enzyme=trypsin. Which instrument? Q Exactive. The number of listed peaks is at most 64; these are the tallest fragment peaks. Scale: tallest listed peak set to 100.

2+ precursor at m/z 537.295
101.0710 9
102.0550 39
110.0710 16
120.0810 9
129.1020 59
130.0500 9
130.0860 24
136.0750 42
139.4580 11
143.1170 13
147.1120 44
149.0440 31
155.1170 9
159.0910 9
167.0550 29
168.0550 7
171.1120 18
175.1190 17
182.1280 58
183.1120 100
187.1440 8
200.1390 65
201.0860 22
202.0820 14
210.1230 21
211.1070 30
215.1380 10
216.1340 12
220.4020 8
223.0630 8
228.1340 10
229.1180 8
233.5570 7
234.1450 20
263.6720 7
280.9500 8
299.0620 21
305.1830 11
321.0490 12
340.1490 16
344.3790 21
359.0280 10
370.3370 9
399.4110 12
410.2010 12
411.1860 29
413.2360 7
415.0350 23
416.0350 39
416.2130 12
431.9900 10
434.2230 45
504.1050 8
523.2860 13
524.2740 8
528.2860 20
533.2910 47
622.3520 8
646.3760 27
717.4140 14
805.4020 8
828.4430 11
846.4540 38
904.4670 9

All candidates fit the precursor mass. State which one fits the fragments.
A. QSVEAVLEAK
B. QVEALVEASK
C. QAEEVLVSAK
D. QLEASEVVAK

QVEALVEASK, choice B. Matched ions (b and y): 1 for A, 9 for B, 2 for C and 1 for D.

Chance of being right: 99%
Labelled peaks: a2 200.1390, y1-H2O 129.1020, y5 533.2910, y4 434.2230, y1 147.1120, imm(E) 102.0550, y8 846.4540, b2-NH3 211.1070, b4-NH3 411.1860, y6 646.3760, y1-NH3 130.0860, int EA 201.0860, b2-H2O 210.1230, parent-H2O++ 528.2860, y2 234.1450, b3-NH3 340.1490, y7 717.4140, b5-H2O 523.2860, b4-H2O 410.2010, y2-H2O 216.1340, y4-H2O 416.2130, y8-H2O 828.4430, y3 305.1830, b2 228.1340, a1 101.0710, int VE 229.1180, b5-NH3 524.2740, b6-H2O 622.3520, int VEAL 413.2360